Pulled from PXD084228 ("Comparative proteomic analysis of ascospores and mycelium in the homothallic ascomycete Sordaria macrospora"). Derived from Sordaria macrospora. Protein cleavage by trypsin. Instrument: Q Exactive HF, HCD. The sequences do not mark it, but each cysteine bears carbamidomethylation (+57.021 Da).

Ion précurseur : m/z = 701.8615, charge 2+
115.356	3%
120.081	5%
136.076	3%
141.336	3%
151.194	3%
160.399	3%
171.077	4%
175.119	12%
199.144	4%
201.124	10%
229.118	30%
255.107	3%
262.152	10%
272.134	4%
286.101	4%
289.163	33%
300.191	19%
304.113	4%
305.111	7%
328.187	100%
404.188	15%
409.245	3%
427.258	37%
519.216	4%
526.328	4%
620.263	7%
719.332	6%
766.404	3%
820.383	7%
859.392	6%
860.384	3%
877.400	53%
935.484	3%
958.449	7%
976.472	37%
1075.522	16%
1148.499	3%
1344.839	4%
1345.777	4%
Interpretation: [+27.9949]-TVVVVGTVTDDNR (confidence 0.85)
Calculated mass: 1401.7100 Da
Precursor mass error: -1.1 ppm
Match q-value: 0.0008
From protein: Large ribosomal subunit protein uL15/eL18 domain-containing protein (SMACR_06165, A0A8S8ZWQ9)
Measured neutral mass: 1401.708 Da
Matched peaks: 175.119 y1, 289.163 y2, 404.188 y3, 519.216 y4, 620.263 y5, 719.332 y6, 820.383 y7, 877.400 y8, 976.472 y9, 229.118 b2, 328.187 b3, 427.258 b4, 526.328 b5, 272.134 y2-NH3, 859.392 y8-H2O, 860.384 y8-NH3, 958.449 y9-H2O, 409.245 b4-H2O, 201.124 a2, 300.191 a3, 199.144 internal-VV